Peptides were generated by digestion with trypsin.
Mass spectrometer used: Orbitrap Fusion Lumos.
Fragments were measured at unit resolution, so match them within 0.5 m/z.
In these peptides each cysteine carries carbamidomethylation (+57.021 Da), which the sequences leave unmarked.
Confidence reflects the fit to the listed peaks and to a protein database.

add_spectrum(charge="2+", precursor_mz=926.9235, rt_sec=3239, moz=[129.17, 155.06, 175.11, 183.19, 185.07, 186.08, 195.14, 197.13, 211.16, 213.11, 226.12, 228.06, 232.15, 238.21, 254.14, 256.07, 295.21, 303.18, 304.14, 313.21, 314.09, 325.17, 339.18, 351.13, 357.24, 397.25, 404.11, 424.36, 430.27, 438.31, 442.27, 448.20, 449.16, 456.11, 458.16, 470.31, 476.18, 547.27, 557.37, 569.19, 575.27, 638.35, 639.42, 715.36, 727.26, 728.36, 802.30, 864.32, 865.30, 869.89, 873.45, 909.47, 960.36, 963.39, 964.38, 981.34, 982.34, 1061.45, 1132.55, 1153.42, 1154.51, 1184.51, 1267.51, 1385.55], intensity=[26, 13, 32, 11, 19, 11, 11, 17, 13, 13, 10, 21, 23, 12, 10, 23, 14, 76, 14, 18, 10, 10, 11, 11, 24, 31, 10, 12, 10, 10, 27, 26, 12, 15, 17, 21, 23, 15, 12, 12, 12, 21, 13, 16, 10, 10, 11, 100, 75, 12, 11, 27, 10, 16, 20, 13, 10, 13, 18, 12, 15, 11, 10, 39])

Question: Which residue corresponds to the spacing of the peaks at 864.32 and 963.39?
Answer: The residue matching the gap of 99.07 is valine (V), residue mass 99.07.

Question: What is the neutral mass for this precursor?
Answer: Neutral mass: 1851.832 Da; formula: (m/z − 1.00728) × 2.

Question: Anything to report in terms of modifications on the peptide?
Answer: Reportable modification: yes; cyclisation to pyroglutamate on the N-terminus.

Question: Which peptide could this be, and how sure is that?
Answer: (pyro)-QTTTPGTGYVPEGYDQR
Estimated confidence: 0.99

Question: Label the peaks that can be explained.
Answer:
175.11  y1
185.07  a2
195.14  b2-H2O
213.11  b2
303.18  y2
397.25  b4-H2O
569.19  b6
638.35  y5
727.26  b8
864.32  y7
873.45  b9-NH3
963.39  y8
1267.51  y11-NH3

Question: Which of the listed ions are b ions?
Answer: b2, b6 and b8.